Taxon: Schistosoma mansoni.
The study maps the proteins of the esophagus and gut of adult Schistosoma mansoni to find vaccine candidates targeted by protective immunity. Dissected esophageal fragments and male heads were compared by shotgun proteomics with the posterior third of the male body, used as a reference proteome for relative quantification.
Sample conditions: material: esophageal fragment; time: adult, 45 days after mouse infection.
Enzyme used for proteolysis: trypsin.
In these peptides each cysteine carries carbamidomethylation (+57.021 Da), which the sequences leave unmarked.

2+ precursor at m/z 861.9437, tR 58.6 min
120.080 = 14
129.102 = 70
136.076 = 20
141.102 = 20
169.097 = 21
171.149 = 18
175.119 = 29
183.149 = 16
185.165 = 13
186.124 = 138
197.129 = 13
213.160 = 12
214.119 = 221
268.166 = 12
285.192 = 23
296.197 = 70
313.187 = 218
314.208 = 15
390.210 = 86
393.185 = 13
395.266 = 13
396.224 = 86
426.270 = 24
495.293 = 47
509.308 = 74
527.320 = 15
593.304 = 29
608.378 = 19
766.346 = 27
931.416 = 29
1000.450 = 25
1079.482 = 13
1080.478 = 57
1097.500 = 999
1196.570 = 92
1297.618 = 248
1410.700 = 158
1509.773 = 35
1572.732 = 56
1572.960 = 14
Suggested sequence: NVVITVPAYFNDSQR, very high
Theoretical neutral mass: 1721.8737 Da
Mass error: -0.5 ppm
Backbone bonds with an ion: 9 of 14
Precursor neutral mass: 1721.873 Da
Peak labels: 1097.500 -> y9, 1297.618 -> y11, 214.119 -> b2, 313.187 -> b3, 1410.700 -> y12, 186.124 -> a2, 1196.570 -> y10, 390.210 -> y3, 509.308 -> b5-H2O, 296.197 -> int. VIT-H2O, 1080.478 -> y9-NH3, 1509.773 -> y13, 175.119 -> y1, 766.346 -> y6, 1000.450 -> y8, 426.270 -> b4, 285.192 -> a3, 169.097 -> int. PA, 141.102 -> int. PA-CO, 136.076 -> imm. Y, 608.378 -> b6-H2O, 527.320 -> b5, 314.208 -> int. VIT, 120.080 -> imm. F, 185.165 -> int. VI-CO, 197.129 -> int. VP, 1079.482 -> y9-H2O, 213.160 -> int. VI, 268.166 -> int. VPA